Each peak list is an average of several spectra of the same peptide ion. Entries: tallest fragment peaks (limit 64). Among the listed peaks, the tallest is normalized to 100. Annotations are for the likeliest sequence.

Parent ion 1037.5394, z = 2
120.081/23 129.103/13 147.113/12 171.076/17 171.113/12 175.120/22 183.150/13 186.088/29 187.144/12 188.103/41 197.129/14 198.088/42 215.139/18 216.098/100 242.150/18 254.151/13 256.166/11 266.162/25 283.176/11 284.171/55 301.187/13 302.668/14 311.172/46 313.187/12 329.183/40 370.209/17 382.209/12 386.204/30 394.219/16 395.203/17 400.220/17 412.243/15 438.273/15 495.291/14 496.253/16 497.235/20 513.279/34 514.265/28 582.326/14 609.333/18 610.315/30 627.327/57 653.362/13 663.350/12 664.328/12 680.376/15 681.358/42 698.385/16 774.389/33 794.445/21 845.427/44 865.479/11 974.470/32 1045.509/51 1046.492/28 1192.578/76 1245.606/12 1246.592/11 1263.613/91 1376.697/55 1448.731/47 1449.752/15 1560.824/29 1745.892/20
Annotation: 147.11 [y1 +K]; 284.17 [y2 +H]; 513.28 [y4 +TQ]; 774.39 [y6 +FN]; 845.43 [y7 +A]; 974.47 [y8 +E]; 1045.51 [y9 +A]; 1192.58 [y10 +F]; 1263.61 [y11 +A]; 1376.70 [y12 +L]; 1560.82 [y14 +LA]; 1745.89 [y16 +GQ]; 216.10 [b2 +NT]; 329.18 [b3 +L]; 386.20 [b4 +G]; 514.27 [b5 +Q]; 698.39 [b7 +LA]; 129.10 [y1-H2O]; 266.16 [y2-H2O]; 394.22 [y3-H2O]; 395.20 [y3-NH3]; 1245.61 [y11-H2O]; 1246.59 [y11-NH3]; 198.09 [b2-H2O]; 311.17 [b3-H2O]; 496.25 [b5-H2O]; 497.24 [b5-NH3]; 609.33 [b6-H2O]; 610.32 [b6-NH3]; 680.38 [b7-H2O]; 681.36 [b7-NH3]; 794.45 [b8-NH3]; 865.48 [b9-NH3]; 188.10 [a2]; 301.19 [a3]; 171.11 [int LG]; 186.09 [int GQ]; 187.14 [int TL-CO]; 197.13 [int TL-H2O]; 215.14 [int TL]; 242.15 [int QL]; 256.17 [int ALA]; 313.19 [int QLA]; 370.21 [int GQLA]; 400.22 [int TLGQ]; 120.08 [imm F]
Best match: NTLGQLALAFAEAFNTQHK, probability 99%
Mods: none
Elemental formula: C93H144N26O28
Calculated monoisotopic mass: 2073.0643 Da
Explained intensity: 80%
Bonds covered: 14 of 18
From protein: Flagellar hook-associated protein 1 (flgK, P33235)
Position in protein: 296-314
Species: Escherichia coli
Stretches of unproven order: N1-T2, L6-A7, F14-N15, T16-Q17

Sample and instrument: Biological source: Escherichia coli. The experiment used HCD for fragmentation.